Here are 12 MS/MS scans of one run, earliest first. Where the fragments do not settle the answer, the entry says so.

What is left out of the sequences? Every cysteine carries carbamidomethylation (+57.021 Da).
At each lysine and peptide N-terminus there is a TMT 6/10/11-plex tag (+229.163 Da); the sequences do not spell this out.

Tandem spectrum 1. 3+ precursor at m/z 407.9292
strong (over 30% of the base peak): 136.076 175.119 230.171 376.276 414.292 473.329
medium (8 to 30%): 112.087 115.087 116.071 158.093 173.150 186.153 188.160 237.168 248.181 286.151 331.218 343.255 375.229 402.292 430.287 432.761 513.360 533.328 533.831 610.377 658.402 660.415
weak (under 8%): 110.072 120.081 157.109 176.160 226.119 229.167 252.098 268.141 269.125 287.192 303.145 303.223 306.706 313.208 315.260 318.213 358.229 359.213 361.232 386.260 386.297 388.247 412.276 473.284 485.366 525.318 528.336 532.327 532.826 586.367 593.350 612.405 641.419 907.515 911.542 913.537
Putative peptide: no confident match

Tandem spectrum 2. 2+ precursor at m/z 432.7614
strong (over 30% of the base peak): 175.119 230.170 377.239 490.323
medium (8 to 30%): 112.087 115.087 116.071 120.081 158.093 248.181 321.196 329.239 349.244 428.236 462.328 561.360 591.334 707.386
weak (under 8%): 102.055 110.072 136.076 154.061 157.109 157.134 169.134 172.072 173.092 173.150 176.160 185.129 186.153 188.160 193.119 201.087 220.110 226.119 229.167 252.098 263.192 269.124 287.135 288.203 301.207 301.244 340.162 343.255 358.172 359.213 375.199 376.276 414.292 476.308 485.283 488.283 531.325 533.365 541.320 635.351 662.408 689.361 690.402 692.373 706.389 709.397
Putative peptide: unknown

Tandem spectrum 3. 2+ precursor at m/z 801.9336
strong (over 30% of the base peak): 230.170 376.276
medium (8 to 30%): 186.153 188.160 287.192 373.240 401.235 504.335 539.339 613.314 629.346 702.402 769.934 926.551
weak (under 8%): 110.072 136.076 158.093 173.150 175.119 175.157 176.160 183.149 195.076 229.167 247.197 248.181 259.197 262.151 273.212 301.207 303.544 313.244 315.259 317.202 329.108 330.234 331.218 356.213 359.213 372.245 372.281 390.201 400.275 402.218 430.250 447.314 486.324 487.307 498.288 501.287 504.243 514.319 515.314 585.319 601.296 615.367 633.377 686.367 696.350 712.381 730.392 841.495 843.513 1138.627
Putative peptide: GNPDM(+15.99)PLEQK
Certainty: probable
Runners-up: none
Peak annotations:
376.28,y1
504.34,y2
633.38,y3
843.51,y5
287.19,b1
401.24,b2
498.29,b3
613.31,b4
486.32,y2-H2O
487.31,y2-NH3
615.37,y3-H2O
926.55,y6-CH4SO
1138.63,y8-CH4SO
696.35,b5-CH4SO
259.20,a1
373.24,a2
585.32,a4
769.93,prec-CH4SO++
230.17,whole tag

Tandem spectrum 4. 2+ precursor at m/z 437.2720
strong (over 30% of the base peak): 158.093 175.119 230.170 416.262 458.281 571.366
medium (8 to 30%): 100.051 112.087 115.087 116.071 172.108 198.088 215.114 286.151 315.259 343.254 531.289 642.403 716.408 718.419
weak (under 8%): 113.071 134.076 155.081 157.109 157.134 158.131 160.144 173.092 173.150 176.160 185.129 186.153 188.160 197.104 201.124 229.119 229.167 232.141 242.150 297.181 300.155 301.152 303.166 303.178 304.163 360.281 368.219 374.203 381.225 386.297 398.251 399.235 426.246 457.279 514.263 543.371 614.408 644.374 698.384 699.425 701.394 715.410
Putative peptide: unassigned

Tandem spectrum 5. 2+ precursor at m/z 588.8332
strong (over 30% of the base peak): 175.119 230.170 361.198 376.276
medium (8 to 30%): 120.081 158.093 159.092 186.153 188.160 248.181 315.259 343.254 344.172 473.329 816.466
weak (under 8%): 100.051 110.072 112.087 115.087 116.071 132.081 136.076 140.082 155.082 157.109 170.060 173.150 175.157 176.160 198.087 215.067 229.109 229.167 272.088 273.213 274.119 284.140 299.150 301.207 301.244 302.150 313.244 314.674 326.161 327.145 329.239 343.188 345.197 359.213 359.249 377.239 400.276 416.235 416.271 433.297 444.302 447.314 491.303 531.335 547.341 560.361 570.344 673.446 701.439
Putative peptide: LTSGIDWR
Certainty: favoured
Runners-up: none
Peak annotations:
175.12,y1
361.20,y2
343.25,b1
444.30,b2
531.34,b3
701.44,b5
816.47,b6
157.11,y1-H2O
158.09,y1-NH3
343.19,y2-H2O
344.17,y2-NH3
570.34,b4-H2O
315.26,a1
673.45,a5
112.09,immonium R-NH3
159.09,immonium W
230.17,whole tag

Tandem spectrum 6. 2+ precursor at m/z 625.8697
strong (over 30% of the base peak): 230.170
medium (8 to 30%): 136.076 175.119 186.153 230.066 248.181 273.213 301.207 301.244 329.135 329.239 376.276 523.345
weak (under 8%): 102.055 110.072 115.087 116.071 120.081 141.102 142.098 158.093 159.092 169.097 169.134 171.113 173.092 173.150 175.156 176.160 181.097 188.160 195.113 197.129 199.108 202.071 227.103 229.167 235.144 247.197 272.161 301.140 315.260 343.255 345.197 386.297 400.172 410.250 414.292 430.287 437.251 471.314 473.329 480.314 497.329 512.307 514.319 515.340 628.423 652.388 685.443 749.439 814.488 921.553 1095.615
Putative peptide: ALTIGEYVR
Certainty: probable
Runners-up: none
Peak annotations:
175.12,y1
437.25,y3
301.21,b1
414.29,b2
515.34,b3
628.42,b4
685.44,b5
814.49,b6
158.09,y1-NH3
497.33,b3-H2O
273.21,a1
386.30,a2
272.16,internal TIG
102.06,immonium E
136.08,immonium Y
230.17,whole tag

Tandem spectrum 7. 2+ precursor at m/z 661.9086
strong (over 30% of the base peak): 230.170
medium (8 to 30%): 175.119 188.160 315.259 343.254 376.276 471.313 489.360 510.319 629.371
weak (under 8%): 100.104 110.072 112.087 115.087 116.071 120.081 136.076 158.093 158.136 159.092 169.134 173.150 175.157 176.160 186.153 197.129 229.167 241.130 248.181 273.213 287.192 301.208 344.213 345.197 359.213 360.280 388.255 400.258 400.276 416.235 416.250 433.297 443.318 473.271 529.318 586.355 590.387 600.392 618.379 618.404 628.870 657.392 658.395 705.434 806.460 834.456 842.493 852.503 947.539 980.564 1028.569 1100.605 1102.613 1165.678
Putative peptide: LQFSEIK
Certainty: probable
Runners-up: none
Peak annotations:
376.28,y1
489.36,y2
618.40,y3
705.43,y4
852.50,y5
980.56,y6
343.25,b1
471.31,b2
618.38,b3
834.46,b5
947.54,b6
600.39,y3-H2O
344.21,y4-H2O++
315.26,a1
443.32,a2
590.39,a3
806.46,a5
120.08,immonium F
230.17,whole tag

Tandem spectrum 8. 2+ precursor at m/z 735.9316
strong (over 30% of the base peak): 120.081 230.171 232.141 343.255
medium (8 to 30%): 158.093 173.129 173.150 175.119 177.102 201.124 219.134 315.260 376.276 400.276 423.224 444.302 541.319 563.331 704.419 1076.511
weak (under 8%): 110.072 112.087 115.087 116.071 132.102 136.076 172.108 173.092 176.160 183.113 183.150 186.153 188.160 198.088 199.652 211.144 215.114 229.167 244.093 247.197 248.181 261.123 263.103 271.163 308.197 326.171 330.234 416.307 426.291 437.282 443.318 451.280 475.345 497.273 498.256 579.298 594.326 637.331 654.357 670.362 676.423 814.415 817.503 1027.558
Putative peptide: LTPYLPPLDGR
Certainty: probable
Runners-up: none
Peak annotations:
175.12,y1
232.14,y2
654.36,y6
1027.56,y9
343.26,b1
444.30,b2
704.42,b4
817.50,b5
158.09,y1-NH3
215.11,y2-NH3
637.33,y6-NH3
426.29,b2-H2O
315.26,a1
416.31,a2
676.42,a4
308.20,internal LPP
326.17,internal PLD
423.22,internal PPLD
112.09,immonium R-NH3
136.08,immonium Y
230.17,whole tag

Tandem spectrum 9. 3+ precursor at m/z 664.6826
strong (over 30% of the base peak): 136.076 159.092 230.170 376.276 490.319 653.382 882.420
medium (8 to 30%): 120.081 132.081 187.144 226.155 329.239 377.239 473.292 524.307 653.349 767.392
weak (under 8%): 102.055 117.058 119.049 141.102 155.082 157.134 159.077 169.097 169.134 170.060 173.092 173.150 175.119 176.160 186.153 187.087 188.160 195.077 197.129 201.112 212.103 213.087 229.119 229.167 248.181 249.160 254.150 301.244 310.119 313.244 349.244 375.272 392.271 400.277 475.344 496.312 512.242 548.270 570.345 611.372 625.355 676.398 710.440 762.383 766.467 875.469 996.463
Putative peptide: FFENDWGTLYNK
Certainty: secure
Runners-up: none
Peak annotations:
376.28,y1
490.32,y2
653.38,y3
766.47,y4
377.24,b1
524.31,b2
653.35,b3
767.39,b4
882.42,b5
473.29,y2-NH3
349.24,a1
496.31,a2
625.36,a3
159.08,internal GT
102.06,immonium E
120.08,immonium F
136.08,immonium Y
159.09,immonium W
230.17,whole tag

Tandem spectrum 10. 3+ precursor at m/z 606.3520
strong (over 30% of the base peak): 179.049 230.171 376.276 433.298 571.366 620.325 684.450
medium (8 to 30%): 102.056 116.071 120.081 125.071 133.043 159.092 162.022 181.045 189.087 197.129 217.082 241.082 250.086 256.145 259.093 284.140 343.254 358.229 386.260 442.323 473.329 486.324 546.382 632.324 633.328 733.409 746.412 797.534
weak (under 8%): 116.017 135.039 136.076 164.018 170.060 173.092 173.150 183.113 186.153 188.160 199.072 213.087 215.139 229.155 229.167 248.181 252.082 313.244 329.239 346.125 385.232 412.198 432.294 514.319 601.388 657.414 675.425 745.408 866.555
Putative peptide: QFDLLSPWQKP
Certainty: uncertain
Runners-up: none
Peak annotations:
116.07,y1
473.33,y2
601.39,y3
358.23,b1
620.33,b3
733.41,b4
120.08,immonium F
159.09,immonium W
230.17,whole tag

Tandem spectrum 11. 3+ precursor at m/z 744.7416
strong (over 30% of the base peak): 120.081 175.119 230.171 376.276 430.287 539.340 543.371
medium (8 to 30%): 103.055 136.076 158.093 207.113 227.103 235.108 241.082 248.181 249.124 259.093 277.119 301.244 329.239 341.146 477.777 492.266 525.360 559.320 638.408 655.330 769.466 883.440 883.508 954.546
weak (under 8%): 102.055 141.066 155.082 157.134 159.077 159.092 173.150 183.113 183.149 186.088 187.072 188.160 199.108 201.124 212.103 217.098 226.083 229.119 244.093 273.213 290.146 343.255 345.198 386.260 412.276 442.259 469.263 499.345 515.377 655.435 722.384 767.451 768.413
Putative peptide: none found

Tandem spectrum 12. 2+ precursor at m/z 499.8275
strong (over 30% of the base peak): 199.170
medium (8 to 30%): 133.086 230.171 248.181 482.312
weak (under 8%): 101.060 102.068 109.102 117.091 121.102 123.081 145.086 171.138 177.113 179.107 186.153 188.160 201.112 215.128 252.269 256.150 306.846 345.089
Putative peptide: unknown

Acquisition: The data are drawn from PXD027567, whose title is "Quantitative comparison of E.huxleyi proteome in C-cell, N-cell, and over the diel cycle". Taxon: Emiliania huxleyi. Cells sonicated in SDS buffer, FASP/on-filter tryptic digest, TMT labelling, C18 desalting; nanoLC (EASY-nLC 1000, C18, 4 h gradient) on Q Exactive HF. enzyme=trypsin. Which instrument and fragmentation? Q Exactive HF and HCD.